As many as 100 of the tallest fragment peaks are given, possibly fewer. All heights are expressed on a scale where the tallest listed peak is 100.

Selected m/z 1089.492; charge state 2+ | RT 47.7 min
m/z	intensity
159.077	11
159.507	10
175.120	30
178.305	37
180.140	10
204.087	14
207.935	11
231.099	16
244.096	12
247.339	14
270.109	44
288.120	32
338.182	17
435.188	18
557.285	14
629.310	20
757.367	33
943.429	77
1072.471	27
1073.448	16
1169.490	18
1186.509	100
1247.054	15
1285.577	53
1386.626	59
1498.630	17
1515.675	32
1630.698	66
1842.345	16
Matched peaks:
mz,ion
175.120,y1
338.182,y2
629.310,y4
757.367,y5
943.429,y7
1072.471,y8
1186.509,y9
1285.577,y10
1386.626,y11
1515.675,y12
1630.698,y13
159.077,b2
288.120,b3
435.188,b4
1169.490,y9-NH3
1498.630,y12-NH3
270.109,b3-H2O
231.099,internal-TE
244.096,internal-NE
Proposed peptide: GTEFLDETVNEGEQYQYR
How sure: almost certain, 99%
Next best: nothing close
Chemical formula: C94H136N24O36
Share of listed intensity explained: 81%
Bonds covered: 14 of 17
Observed mass: 2176.969 Da
Order not fixed by the main ion series: G1-T2, G12-E13, Y15-Q16

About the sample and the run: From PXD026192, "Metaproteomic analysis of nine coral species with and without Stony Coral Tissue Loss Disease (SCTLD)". The sample: organism: Pseudodiploria strigosa; material: coral nubbin (tissue with skeleton). Proteolytic enzyme: trypsin. Data were collected on Orbitrap Fusion Lumos.